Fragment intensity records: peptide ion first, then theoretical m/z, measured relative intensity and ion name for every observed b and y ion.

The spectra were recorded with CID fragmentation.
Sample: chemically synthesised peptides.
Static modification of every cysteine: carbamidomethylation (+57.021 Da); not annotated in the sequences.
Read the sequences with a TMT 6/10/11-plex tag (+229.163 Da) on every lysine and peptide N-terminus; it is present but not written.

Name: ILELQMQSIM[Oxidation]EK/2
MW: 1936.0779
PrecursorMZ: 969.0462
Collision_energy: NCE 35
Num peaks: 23
343.254 320 b1
376.276 270 y1
456.338 310 b2
505.318 190 y2
585.381 989 b3
652.354 240 y3
698.465 669 b4
765.438 160 y4
797.923 30 y11^2
826.524 999 b5
852.470 430 y5
957.564 350 b6
980.528 130 y6
1085.623 729 b7
1111.569 519 y7
1172.655 380 b8
1239.627 400 y8
1285.739 190 b9
1352.712 440 y9
1432.774 110 b10
1481.754 220 y10
1561.817 160 b11
1594.838 320 y11

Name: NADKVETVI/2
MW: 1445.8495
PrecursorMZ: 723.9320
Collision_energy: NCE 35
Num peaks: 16
231.170 10 y2
344.213 40 b1
415.250 30 b2
444.271 100 b4^2
493.805 180 b5^2
530.277 430 b3
558.327 679 b6^2
560.329 20 y5
608.851 999 b7^2
658.385 999 b8^2
887.535 20 b4
917.587 300 y6
986.604 20 b5
1032.614 30 y7
1103.651 50 y8
1115.646 20 b6

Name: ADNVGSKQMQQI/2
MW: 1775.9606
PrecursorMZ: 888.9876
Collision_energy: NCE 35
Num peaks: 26
301.207 50 b1
388.219 30 y3
416.234 659 b2
530.277 200 b3
565.832 60 b7^2
574.818 10 y8^2
629.346 569 b4
629.861 180 b8^2
647.318 40 y5
681.374 80 y10^2
686.367 170 b5
695.382 260 b9^2
738.888 30 y11^2
759.411 999 b10^2
773.399 120 b6
823.440 929 b11^2
1004.576 80 y6
1091.608 70 y7
1130.657 100 b7
1148.630 310 y8
1247.698 40 y9
1258.716 50 b8
1361.741 619 y10
1389.756 60 b9
1476.768 70 y11
1517.815 20 b10

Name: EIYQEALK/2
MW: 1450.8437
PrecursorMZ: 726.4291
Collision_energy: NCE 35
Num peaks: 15
359.213 739 b1
376.276 509 y1
472.297 549 b2
489.360 350 y2
490.784 50 y6^2
560.397 729 y3
635.360 410 b3
689.440 440 y4
763.419 340 b4
817.498 400 y5
892.461 689 b5
963.498 509 b6
980.561 999 y6
1076.583 509 b7
1093.646 579 y7